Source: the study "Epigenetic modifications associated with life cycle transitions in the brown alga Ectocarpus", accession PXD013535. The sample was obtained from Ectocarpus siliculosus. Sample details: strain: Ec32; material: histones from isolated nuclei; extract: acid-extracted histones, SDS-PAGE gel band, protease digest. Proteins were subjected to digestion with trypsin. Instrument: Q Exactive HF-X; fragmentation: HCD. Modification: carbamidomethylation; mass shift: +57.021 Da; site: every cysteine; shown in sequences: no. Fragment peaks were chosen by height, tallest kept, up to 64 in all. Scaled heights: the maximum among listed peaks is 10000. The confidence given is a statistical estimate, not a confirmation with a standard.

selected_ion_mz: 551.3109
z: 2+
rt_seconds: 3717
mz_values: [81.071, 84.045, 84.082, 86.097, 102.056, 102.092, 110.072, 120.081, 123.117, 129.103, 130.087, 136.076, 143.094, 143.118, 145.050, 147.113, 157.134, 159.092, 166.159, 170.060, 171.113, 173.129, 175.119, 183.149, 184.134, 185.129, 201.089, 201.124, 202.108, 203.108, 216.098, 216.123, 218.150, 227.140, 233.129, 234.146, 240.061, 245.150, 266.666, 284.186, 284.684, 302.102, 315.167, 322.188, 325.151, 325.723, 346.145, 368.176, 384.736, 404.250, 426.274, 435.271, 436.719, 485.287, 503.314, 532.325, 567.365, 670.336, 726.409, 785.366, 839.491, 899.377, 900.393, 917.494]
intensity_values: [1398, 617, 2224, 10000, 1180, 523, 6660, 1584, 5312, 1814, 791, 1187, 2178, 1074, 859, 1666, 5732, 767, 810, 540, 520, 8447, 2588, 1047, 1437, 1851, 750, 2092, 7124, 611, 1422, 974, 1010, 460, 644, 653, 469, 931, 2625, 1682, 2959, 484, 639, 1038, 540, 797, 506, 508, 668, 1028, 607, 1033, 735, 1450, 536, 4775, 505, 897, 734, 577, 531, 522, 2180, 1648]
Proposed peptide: ALGDELVGLSK
Confidence: 0.99
Other contenders: none close
Modifications: none | Theoretical neutral mass: 1100.6077 Da | Mass error: -0.4 ppm | Matched intensity: 27% | Cleavages seen: 5 of 10 | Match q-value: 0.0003 | From protein: Leucine rich repeat protein (Esi_0037_0097, D8LLP4) | Species: Ectocarpus siliculosus | Observed mass: 1100.607 Da | Order not shown by the fragments: A1-L2, G3-L6, G8-L9
Labelled peaks:
147.113	y1
234.146	y2
404.250	y4
503.314	y5
917.494	y9
185.129	b2
129.103	y1-H2O
130.087	y1-NH3
157.134	a2
84.045	imm E-H2O
84.082	imm K-NH3
86.097	imm L/I
102.056	imm E